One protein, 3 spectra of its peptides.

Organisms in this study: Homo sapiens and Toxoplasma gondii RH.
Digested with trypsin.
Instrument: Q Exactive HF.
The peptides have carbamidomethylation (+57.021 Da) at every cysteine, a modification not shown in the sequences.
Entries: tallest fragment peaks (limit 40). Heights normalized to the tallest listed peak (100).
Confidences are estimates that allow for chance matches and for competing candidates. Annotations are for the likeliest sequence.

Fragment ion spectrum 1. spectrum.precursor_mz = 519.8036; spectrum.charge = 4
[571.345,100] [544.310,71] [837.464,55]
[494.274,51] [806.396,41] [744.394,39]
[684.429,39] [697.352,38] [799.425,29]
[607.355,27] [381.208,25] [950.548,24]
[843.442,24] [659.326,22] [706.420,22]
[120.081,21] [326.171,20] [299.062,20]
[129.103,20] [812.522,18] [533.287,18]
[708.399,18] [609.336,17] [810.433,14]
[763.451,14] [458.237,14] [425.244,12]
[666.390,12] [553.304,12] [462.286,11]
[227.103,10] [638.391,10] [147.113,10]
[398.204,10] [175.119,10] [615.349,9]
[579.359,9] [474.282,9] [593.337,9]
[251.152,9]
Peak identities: 571.345 = y5 | 837.464 = b7 | 494.274 = b4 | 684.429 = y6 | 607.355 = b5 | 950.548 = b8 | 706.420 = b6 | 326.171 = internal PEV | 129.103 = y1-H2O | 812.522 = y7 | 462.286 = y8-H2O^2 | 227.103 = b2-NH3 | 147.113 = y1 | 579.359 = a5
Candidate peptides:
1) DKLHLVMINAEKLPEVVK: 99%

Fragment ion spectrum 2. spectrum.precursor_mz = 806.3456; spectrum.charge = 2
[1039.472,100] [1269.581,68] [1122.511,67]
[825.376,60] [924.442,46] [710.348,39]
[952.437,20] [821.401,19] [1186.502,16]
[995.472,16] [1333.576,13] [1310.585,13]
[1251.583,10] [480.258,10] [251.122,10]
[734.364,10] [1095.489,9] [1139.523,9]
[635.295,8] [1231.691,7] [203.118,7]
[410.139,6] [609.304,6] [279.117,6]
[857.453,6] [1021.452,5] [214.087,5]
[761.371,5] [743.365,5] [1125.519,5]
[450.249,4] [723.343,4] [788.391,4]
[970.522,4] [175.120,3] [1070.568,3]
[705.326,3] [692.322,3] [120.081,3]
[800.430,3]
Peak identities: 1039.472 = y9 | 1269.581 = y11-CH4SO | 1122.511 = y10-CH4SO | 825.376 = y7 | 924.442 = y8 | 710.348 = y6 | 1186.502 = y10 | 1333.576 = y11 | 480.258 = y4 | 251.122 = a2 | 410.139 = internal FM[Oxidation]D | 609.304 = y5 | 279.117 = b2 | 175.120 = y1 | 120.081 = immonium F
Candidate peptides:
1) FMFM[Oxidation]DVDTETGFR: 99%

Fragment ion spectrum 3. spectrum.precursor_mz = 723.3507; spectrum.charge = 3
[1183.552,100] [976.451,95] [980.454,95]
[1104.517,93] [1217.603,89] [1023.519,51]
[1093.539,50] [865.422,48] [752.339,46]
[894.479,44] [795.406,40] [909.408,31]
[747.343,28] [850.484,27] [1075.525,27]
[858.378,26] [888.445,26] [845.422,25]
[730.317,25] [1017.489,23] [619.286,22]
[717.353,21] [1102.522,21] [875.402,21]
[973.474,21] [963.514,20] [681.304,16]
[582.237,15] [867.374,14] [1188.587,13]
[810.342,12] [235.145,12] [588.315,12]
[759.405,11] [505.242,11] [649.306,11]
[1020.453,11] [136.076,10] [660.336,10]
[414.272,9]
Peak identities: 976.451 = y8 | 980.454 = b9 | 1093.539 = b10 | 909.408 = b8 | 747.343 = y6 | 1075.525 = y9 | 858.378 = y7-NH3 | 730.317 = y6-NH3 | 619.286 = y5 | 717.353 = p-H2O^3 | 875.402 = y7 | 681.304 = internal PMTHDV | 582.237 = internal PMTHD | 810.342 = b7 | 505.242 = y4
Candidate peptides:
1) IDPMTHDVALVTQQNWDGK: 90%

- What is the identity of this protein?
  Putative thioredoxin (BN1205_038570, B6KPH1, Toxoplasma gondii).

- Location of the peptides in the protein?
  IDPMTHDVALVTQQNWDGK (28-46), DKLHLVMINAEKLPEVVK (190-207), FMFMDVDTETGFR (332-344).

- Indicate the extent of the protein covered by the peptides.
  50 of 424 amino acid residues (12%).